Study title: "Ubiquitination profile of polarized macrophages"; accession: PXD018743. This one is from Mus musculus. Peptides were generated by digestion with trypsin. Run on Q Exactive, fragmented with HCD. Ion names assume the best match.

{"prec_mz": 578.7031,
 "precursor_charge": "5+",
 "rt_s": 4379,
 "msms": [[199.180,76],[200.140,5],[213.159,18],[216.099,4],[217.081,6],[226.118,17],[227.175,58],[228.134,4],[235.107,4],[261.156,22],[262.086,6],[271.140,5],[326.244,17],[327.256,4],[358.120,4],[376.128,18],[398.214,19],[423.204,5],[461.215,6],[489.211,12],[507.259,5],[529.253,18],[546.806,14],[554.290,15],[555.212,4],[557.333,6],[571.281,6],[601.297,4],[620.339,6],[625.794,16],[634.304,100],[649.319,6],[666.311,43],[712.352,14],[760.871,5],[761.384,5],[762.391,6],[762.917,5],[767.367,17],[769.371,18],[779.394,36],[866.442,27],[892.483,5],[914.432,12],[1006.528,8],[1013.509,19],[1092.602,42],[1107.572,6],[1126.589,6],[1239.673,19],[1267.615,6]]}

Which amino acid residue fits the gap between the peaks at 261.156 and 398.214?
Peak-to-peak difference 137.058; matches histidine (H), residue mass 137.059.

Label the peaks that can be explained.
- 261.156: y2
- 398.214: y3
- 529.253: y4
- 666.311: y5
- 779.394: y6
- 892.483: y7
- 1006.528: y8
- 1107.572: y9
- 554.290: y9++
- 1267.615: y10
- 634.304: y10++
- 423.204: y10+++
- 712.352: y12++
- 769.371: y13++
- 227.175: b2
- 326.244: b3
- 1092.602: b10
- 546.806: b10++
- 1239.673: b11
- 620.339: b11++
- 625.794: y10-NH3++
- 199.180: a2
- 200.140: int LN-CO
- 213.159: int LV
- 216.099: int SQ
- 228.134: int LN
- 262.086: int C(cam)T
- 271.140: int NGV
- 358.120: int C(cam)TN-H2O
- 376.128: int C(cam)TN
- 489.211: int C(cam)TNI

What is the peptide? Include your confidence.
ILVLVSHSQDFLNGVC(cam)TNIIHMHNK
Reliability: very strong, 99%

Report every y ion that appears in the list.
y2, y3, y4, y5, y6, y7, y8, y9, y10, y12 and y13.

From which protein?
ATP-binding cassette sub-family F member 2 (Abcf2, Q99LE6), residues 282 to 306.

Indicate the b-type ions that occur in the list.
b2, b3, b10 and b11.

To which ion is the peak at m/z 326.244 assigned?
m/z 326.244: b3, the first 3 residues (ILV), charge 1+.